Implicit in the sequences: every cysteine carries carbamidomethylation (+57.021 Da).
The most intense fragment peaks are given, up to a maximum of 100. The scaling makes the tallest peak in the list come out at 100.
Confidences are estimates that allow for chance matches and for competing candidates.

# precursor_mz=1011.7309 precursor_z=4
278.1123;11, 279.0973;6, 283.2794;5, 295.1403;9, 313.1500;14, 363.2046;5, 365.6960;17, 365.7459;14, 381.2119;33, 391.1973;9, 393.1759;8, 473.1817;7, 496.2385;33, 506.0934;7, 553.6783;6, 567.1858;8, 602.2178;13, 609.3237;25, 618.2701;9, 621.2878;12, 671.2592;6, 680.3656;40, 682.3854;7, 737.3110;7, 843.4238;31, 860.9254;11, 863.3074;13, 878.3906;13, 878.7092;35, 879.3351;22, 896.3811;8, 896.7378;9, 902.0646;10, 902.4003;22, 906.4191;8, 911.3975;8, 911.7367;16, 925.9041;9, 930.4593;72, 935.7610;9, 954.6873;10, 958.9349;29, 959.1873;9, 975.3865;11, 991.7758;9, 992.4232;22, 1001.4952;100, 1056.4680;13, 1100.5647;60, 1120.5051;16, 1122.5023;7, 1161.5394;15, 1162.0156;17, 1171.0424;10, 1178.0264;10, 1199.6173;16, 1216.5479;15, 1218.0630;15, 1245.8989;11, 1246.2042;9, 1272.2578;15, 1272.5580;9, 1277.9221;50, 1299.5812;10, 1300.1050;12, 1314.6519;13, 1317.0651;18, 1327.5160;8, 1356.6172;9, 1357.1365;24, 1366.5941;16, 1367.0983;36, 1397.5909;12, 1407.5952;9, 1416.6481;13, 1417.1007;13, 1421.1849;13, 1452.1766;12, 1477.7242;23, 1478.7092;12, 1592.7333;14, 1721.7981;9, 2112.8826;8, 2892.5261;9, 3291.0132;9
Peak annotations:
1001.4952  y_9
930.4593  y_8
1100.5647  y_10
1277.9221  y_33 3+
680.3656  y_6
381.2119  y_3
496.2385  y_4
843.4238  y_7
958.9349  b_17-NH3 2+
609.3237  y_5
1357.1365  b_23-NH3 2+
1477.7242  y_13
1199.6173  y_11
1216.5479  y_31 3+
1161.5394  y_21 2+
1218.0630  y_22 2+
1592.7333  y_14
313.1500  int(PSQ)
1314.6519  y_12
860.9254  y_15 2+
278.1123  int(NY)
1299.5812  y_23 2+
391.1973  int(NYI)
1356.6172  y_24 2+
295.1403  int(PSQ-H2O)
567.1858  int(CENY)
393.1759  int(ASYA)
911.3975  b_8-NH3
473.1817  int(PSQC)
279.0973  int(DY)
363.2046  y_3-H2O
Likeliest peptide: VIPSQCENYIKNYIN(-17.03)GGQFDKDYDVVASYAIDYAK (weak); VIPSQCENYIKNYINGGQ(-17.03)FDKDYDVVASYAIDYAK (very weak)
Measured neutral mass: 4042.894 Da

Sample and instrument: The sample was obtained from Arabidopsis thaliana. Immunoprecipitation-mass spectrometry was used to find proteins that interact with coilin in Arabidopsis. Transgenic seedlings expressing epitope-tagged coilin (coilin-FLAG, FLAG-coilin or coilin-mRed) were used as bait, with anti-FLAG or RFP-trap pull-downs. Sample conditions: strain: Col-0; material: seedlings; time: 2 weeks old. Proteolysis was carried out with trypsin. How were the spectra acquired? On Q Exactive, using HCD.